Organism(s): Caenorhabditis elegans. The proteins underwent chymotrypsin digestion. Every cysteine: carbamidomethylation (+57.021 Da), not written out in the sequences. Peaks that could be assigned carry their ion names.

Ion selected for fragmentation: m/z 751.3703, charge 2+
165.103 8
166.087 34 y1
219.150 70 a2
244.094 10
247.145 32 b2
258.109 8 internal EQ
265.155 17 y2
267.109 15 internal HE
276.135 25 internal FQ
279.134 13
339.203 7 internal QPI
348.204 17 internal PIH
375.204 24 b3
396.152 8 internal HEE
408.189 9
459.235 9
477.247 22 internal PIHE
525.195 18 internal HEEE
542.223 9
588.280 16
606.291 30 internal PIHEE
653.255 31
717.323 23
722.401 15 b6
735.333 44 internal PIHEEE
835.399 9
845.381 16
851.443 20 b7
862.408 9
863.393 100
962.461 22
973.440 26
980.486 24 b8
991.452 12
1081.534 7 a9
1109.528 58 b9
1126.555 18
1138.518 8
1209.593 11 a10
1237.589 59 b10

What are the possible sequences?
VFQPIHEEEQVF (confidence 99%)